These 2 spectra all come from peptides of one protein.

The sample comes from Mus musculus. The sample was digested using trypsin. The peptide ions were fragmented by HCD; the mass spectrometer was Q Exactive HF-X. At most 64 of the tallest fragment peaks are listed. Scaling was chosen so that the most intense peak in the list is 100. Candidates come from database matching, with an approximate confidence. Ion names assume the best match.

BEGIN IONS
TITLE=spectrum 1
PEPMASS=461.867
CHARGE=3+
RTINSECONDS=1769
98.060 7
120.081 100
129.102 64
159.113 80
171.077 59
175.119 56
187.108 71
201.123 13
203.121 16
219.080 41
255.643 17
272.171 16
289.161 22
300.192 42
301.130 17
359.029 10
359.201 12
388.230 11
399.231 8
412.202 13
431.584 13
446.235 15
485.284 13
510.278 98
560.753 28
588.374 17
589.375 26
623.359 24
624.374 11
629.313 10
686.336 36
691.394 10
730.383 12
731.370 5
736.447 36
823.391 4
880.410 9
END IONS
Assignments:
175.119	y1+
272.171	y2+
629.313	y5+
686.336	y6+
823.391	y7+
412.202	y7++
880.410	y8+
560.753	y10-NH3++
219.080	a2+
301.130	int. GGW
Proposed sequence: DMQEGHGGWNPR
Chance of being right: 0.99

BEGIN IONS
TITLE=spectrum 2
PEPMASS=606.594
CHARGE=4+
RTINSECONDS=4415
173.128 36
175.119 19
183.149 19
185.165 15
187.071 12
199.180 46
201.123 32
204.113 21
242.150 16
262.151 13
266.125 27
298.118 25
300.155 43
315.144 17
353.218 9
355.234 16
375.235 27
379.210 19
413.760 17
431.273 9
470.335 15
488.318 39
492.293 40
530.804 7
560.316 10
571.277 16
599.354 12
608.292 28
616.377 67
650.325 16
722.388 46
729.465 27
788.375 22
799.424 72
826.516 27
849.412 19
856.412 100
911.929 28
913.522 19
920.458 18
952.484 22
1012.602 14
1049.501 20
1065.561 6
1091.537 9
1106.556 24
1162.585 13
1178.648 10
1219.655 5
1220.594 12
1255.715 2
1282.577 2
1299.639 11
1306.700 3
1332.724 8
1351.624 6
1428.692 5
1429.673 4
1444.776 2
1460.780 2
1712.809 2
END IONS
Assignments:
175.119	y1+
262.151	y2+
375.235	y3+
488.318	y4+
616.377	y5+
729.465	y6+
826.516	y7+
413.760	y7++
266.125	b2+
379.210	b3+
492.293	b4+
722.388	b14++
799.424	b16++
599.354	y5-NH3+
Proposed sequence: HQLLPLVADRAGGDPGPLQLLSR
Chance of being right: 0.99
Likely co-fragmented peptide: LIQLMEEIMAEKENK, charge 3, m/z 606.98; its peaks: b3+ 355.234, y7+ 849.412, y9+ 1091.537, y11+ 1351.624

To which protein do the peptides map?
E3 ubiquitin-protein ligase MIB2 (Mib2, Q8R516).

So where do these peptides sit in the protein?
DMQEGHGGWNPR (274-285), HQLLPLVADRAGGDPGPLQLLSR (728-750).

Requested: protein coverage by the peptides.
4%, that is 35 of 973 residues.